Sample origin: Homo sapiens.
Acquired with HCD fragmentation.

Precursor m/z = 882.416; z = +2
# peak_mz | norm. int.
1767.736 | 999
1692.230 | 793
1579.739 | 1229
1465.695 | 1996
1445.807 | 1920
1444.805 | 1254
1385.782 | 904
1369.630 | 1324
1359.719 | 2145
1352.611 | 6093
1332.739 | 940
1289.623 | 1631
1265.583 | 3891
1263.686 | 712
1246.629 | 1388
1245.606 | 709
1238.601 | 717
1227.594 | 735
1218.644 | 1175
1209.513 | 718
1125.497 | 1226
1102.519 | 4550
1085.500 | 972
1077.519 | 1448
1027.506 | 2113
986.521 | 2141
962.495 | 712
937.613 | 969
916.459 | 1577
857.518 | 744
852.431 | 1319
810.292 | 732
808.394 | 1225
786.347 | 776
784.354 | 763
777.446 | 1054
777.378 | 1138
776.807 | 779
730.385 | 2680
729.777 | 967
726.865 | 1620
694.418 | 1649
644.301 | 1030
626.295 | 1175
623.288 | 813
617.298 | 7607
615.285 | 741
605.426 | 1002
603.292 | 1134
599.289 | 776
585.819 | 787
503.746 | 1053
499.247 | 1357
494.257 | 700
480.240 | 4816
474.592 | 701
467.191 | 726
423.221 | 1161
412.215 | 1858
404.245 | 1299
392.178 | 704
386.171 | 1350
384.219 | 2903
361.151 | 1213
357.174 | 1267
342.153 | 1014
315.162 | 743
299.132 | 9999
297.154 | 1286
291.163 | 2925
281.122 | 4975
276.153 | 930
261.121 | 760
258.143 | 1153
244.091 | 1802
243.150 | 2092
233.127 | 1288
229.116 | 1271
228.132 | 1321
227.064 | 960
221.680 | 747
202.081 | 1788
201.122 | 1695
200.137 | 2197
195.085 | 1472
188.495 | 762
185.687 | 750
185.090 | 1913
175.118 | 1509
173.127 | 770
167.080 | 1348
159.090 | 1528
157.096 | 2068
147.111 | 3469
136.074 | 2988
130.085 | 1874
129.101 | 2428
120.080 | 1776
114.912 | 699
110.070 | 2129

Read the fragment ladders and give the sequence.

For precursor m/z 882.416 and charge 2+: neutral mass 1762.817 Da.

From the C-terminus, the y series, with water plus one proton (19.018) as its origin:
y1 147.111: +128.093 = K
y2 276.153: +129.042 = E
y3 423.221: +147.068 = F
y4 480.240: +57.019 = G
y5 617.298: +137.058 = H
y6 730.385: +113.087 = L/I
y7 916.459: +186.074 = W
y ion 1102.519: +186.060 = possibly W, or A + D, or E + G (order not shown)
y ion 1265.583: +163.064 = Y
y ion 1352.611: +87.028 = S
y ion 1465.695: +113.084 = L/I
y ion 1579.739: +114.044 = N
Difference between MH+ and the last y ion: 184.09 = possibly P + S (order not shown)

Here is the b series, read from the N-terminus and starting from a proton (1.007):
b2 185.090: +184.083 = possibly P + S (order not shown)
b3 299.132: +114.042 = N
b4 412.215: +113.083 = L/I
b5 499.247: +87.032 = S

Combined: [184.083 Da]NLSY[186.060 Da]WLHGFEK. These steps give only the mass of each gap. Any L could be I.

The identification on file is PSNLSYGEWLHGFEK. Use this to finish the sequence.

The gap of 184.083 is PS, calculated 184.085.
The gap of 186.060 is GE, calculated 186.064.
Total: 1762.831 Da calculated, 1762.817 Da from the precursor.

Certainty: fairly high
Annotated peaks: 110.070 is imm. H, 120.080 is imm. F, 129.101 is y1-H2O, 130.085 is y1-NH3, 136.074 is imm. Y, 147.111 is y1, 157.096 is a2, 159.090 is imm. W, 167.080 is b2-H2O, 173.127 is internal LS-CO, 185.090 is b2, 195.085 is internal HG, 200.137 is internal NL-CO, 201.122 is internal LS, 202.081 is internal SN, 228.132 is internal NL, 258.143 is y2-H2O, 276.153 is y2, 281.122 is b3-H2O, 297.154 is internal SNL-H2O, 299.132 is b3, 315.162 is internal SNL, 342.153 is internal HGF, 384.219 is a4, 412.215 is b4, 423.221 is y3, 480.240 is y4, 499.247 is b5, 599.289 is y5-H2O, 617.298 is y5, 644.301 is b6-H2O, 730.385 is y6, 916.459 is y7, 1085.500 is y9-NH3, 1102.519 is y9, 1265.583 is y10, 1352.611 is y11, 1465.695 is y12, 1579.739 is y13